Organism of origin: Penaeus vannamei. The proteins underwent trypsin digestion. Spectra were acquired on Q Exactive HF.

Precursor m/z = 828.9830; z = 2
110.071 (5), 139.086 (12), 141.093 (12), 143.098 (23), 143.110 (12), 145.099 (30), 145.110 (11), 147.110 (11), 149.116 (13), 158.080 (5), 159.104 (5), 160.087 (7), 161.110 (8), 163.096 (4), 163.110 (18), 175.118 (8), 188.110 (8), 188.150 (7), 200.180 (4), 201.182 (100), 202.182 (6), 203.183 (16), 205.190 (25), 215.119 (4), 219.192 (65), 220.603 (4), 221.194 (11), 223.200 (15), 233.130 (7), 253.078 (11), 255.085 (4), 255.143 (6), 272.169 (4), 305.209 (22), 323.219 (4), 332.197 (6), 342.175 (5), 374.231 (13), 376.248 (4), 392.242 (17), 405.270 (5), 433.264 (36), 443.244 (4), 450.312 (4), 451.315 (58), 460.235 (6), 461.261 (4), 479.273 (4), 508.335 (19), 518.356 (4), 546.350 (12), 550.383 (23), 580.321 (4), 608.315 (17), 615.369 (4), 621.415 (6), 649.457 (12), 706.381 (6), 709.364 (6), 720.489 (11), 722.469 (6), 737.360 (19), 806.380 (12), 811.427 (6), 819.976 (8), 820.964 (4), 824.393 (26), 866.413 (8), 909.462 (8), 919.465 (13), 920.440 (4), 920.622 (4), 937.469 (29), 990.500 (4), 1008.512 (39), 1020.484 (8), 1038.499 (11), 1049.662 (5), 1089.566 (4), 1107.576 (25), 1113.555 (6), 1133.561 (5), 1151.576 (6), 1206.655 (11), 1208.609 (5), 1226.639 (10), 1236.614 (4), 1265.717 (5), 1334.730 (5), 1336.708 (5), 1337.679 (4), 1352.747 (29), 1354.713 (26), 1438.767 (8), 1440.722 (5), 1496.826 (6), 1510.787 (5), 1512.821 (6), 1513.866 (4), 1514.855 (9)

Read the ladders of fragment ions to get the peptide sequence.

From precursor m/z 828.9830 and charge 2+, the neutral mass comes to 1655.951 Da.

y ladder (C-terminus first), start = water + proton (19.018):
y1 451.315: +432.297 = K(+304.21)
y2 550.383: +99.068 = V
y3 649.457: +99.074 = V
y4 720.489: +71.032 = A
y ion 1049.662: +329.173 = an open gap
y ion 1265.717: +216.055 = a gap, perhaps D + T, or E + S
Mass difference, last y ion to MH+: 391.24 = S with the terminal +304.21

With a proton (1.007) as the starting point, the b ladder from the N-terminus reads:
b1 392.242: +391.235 = S with the terminal +304.21
b2 479.273: +87.031 = S
b3 608.315: +129.042 = E
b4 737.360: +129.045 = E
b5 824.393: +87.033 = S
b6 937.469: +113.076 = L/I
b7 1008.512: +71.043 = A
b8 1107.576: +99.064 = V
b9 1206.655: +99.079 = V
How far from the last b ion to MH+ minus water? 432.29 = K(+304.21)

The spectrum is assigned to [iTRAQ8plex]-SSEESIAVVK[iTRAQ8plex], calculated mass 1655.956 Da. The mass differences alone cannot distinguish L from I.

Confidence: high
Peak annotations: 451.315 = y1, 1008.512 = b7, 937.469 = b6, 824.393 = b5, 1107.576 = b8, 550.383 = y2, 305.209 = cleaved tag, 737.360 = b4, 608.315 = b3, 392.242 = b1, 919.465 = b6-H2O, 649.457 = y3, 806.380 = b5-H2O, 1206.655 = b9, 720.489 = y4, 819.976 = prec-H2O++, 709.364 = a4, 1049.662 = y7, 1265.717 = y9, 1089.566 = b8-H2O, 580.321 = a3, 461.261 = b2-H2O, 990.500 = b7-H2O, 479.273 = b2
Likely interfering peptide: [iTRAQ8plex]-QLC[Carbamidomethyl]C[Carbamidomethyl]ATIGK[iTRAQ8plex], charge 2, m/z 829.96; its peaks: 508.335 = y2, 546.350 = b2, 706.381 = b3, 722.469 = y4, 866.413 = b4, 1038.499 = b6, 1151.576 = b7, 1208.609 = b8